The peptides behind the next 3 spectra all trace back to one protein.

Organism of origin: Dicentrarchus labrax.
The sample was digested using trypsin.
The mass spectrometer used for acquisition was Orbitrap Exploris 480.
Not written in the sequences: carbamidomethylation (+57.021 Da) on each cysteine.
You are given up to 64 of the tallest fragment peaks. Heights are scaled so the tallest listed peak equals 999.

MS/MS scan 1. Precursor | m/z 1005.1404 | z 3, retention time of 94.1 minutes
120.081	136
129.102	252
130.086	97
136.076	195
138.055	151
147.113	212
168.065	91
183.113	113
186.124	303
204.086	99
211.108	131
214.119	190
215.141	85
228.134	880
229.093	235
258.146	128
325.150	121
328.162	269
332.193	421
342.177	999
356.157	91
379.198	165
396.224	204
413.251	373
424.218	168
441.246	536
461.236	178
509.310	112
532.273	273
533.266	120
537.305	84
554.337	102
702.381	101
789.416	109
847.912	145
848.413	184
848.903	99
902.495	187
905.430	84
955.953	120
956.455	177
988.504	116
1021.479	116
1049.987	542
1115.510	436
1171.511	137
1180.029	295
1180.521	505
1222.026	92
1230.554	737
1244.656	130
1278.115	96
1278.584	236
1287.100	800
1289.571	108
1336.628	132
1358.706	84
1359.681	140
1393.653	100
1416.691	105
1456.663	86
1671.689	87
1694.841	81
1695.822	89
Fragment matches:
mz,ion
342.177,b3
228.134,b2
1287.100,y24(2+)
1230.554,y23(2+)
1049.987,y20(2+)
441.246,b4
1180.521,y22(2+) iso1
1115.510,y21(2+)
332.193,y3
413.251,a4
186.124,int NV-CO
1180.029,y22(2+)
532.273,y5
328.162,int NNV
129.102,y1-H2O
1278.584,y24-NH3(2+)
229.093,int NN
147.113,y1
214.119,int NV
902.495,y9
848.413,y16(2+) iso1
461.236,y4
956.455,y18(2+) iso1
424.218,b4-NH3
847.912,y16(2+)
1359.681,y13
1171.511,y22-NH3(2+)
120.081,imm(F)
1336.628,y25(2+)
211.108,b2-NH3
1244.656,y12
258.146,y2-NH3
325.150,b3-NH3
955.953,y18(2+)
1021.479,y19(2+)
789.416,y8
1416.691,y14
554.337,b5
702.381,y7
1393.653,y26(2+)
130.086,y1-NH3
1222.026,y23-NH3(2+)
215.141,int LT
905.430,y17(2+)
537.305,b5-NH3
1694.841,y16
Peptide: LNNVLTEMGMTDMFGDRADLSGIAEGQK
Match confidence: 99%
Next best: none

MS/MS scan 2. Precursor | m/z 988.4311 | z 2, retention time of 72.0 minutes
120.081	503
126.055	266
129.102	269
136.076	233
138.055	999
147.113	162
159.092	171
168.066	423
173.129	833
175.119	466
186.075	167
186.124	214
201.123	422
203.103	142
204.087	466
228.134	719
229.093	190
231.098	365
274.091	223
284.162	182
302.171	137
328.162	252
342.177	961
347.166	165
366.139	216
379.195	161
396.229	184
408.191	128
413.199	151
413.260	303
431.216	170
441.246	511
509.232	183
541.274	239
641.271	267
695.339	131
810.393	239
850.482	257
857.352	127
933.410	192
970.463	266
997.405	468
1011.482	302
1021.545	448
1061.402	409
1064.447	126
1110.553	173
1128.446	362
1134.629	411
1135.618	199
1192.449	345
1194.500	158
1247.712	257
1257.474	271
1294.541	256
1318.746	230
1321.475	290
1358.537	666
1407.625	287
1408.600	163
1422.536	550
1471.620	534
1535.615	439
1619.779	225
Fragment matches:
mz,ion
342.177,b3
228.134,b2
1358.537,y12-CH4SO
1422.536,y12
1471.620,y13-CH4SO
441.246,b4
120.081,imm(F)
997.405,y9-CH4SO
175.119,y1
1535.615,y13
1061.402,y9
1128.446,y10-CH4SO
1192.449,y10
1321.475,y11
641.271,y5
328.162,int NNV
347.166,y3
857.352,y7
Peptide: LNNVLTEMGM[Oxidation]TDM[Oxidation]FGDR
Match confidence: 98%
Next best: none

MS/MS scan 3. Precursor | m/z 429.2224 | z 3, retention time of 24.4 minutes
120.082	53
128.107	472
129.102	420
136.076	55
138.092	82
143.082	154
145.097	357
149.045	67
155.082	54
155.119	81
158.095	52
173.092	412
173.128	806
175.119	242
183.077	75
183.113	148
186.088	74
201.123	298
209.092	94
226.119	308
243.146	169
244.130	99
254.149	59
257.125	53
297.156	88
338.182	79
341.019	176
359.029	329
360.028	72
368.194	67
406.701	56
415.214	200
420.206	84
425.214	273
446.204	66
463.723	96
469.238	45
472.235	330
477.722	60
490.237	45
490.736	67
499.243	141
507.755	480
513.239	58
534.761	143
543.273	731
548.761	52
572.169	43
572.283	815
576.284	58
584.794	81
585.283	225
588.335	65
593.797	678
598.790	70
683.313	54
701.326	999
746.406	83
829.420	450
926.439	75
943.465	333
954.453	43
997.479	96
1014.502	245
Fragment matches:
mz,ion
701.326,y5
572.283,y4
173.128,a2
543.273,y9(2+)
593.797,y10(2+)
507.755,y8(2+)
829.420,y6
173.092,int TA
145.097,int TA-CO
943.465,y7
472.235,y7(2+)
226.119,int TAA-H2O
201.123,b2
425.214,y3
1014.502,y8
175.119,y1
585.283,y10-NH3(2+)
415.214,y6(2+)
243.146,int NK
143.082,int AA
183.113,b2-H2O
534.761,y9-NH3(2+)
499.243,y8-NH3(2+)
244.130,int TAA
997.479,y8-NH3
463.723,y7-NH3(2+)
584.794,y10-H2O(2+)
338.182,y2
926.439,y7-NH3
186.088,int AN
254.149,b3-H2O
406.701,y6-NH3(2+)
136.076,imm(Y)
683.313,y5-H2O
155.082,int TA-H2O
120.082,imm(F)
257.125,int AAN
158.095,y1-NH3
Peptide: VTAANKEFSYR
Match confidence: 99%
Next best: none

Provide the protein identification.
Thyroxine-binding globulin (LOC127375470, A0A8P4KNY5).

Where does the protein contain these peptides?
VTAANKEFSYR (47-57), LNNVLTEMGMTDMFGDR (319-335), LNNVLTEMGMTDMFGDRADLSGIAEGQK (319-346).

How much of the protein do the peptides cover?
covered=39; length=415 residues; coverage=9%